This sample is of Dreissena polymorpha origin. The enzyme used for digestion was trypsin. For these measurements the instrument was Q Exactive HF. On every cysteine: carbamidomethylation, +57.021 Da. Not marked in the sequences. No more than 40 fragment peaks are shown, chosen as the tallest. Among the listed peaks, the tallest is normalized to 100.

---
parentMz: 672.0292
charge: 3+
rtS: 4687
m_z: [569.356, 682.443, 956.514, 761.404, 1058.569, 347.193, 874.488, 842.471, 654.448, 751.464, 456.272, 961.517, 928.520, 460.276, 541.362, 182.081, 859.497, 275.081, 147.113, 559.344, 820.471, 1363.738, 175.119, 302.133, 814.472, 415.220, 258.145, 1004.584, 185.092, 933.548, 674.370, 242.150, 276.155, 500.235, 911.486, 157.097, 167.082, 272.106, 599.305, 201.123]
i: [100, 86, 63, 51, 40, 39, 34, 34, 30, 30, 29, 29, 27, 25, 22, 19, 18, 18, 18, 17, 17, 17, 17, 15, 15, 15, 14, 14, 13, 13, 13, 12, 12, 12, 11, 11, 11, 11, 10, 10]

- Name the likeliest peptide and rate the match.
  1. RWLLLCNPSLSDVIAEK, 0.99

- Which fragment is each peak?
  m/z 569.36: b4
m/z 682.44: b5
m/z 956.51: b7
m/z 761.40: y7
m/z 1058.57: y10
m/z 347.19: y3
m/z 874.49: y8
m/z 842.47: b6
m/z 654.45: a5
m/z 456.27: b3
m/z 961.52: y9
m/z 928.52: a7
m/z 460.28: y4
m/z 541.36: a4
m/z 275.08: CN internal
m/z 147.11: y1
m/z 559.34: y5
m/z 302.13: SDV internal
m/z 814.47: a6
m/z 415.22: LSDV internal
m/z 258.15: y2-H2O
m/z 185.09: PS internal
m/z 674.37: y6
m/z 276.16: y2
m/z 500.24: PSLSD internal
m/z 157.10: PS-CO internal
m/z 167.08: PS-H2O internal
m/z 599.31: PSLSDV internal
m/z 201.12: SL internal
Probably co-isolated: MSATFIGNSTAIQELFKR (3+), giving y1 175.12, y6 820.47, y7 933.55, y8 1004.58, y12 1363.74